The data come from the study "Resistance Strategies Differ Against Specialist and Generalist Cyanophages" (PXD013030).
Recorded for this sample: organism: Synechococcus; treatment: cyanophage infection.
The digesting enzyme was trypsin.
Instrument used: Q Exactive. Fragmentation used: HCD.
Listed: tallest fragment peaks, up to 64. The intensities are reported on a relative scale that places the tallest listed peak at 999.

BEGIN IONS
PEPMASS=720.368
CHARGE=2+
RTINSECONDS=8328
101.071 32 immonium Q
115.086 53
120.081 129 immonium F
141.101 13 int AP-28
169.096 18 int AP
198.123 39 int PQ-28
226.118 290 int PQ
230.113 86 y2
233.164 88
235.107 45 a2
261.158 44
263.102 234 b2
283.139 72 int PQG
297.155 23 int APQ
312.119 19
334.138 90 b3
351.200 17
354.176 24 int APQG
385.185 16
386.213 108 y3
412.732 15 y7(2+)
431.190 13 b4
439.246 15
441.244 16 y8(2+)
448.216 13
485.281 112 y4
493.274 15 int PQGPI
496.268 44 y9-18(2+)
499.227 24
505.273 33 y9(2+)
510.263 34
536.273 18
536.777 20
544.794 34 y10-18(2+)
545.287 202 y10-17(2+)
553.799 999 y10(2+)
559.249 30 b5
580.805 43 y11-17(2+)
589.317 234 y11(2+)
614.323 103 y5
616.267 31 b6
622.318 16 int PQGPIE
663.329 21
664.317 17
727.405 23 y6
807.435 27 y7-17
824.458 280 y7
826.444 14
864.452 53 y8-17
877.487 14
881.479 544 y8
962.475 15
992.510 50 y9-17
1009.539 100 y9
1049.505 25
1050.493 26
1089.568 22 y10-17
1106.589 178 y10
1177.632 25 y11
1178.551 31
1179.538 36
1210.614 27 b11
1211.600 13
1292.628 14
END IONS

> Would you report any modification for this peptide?
No, there is none to report.

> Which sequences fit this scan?
FDAPQGPIEVRPN - confident, 99%

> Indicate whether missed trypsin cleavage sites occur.
None were missed.

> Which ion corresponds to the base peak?
m/z 553.799 is assigned as y10(2+), that is, the last 10 residues (PQGPIEVRPN), charge 2+.

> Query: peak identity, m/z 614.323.
That's y5 at m/z 614.323, in other words the last 5 residues (EVRPN), charge 1+.

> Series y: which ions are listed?
y2, y3, y4, y5, y6, y7, y8, y9, y10 and y11.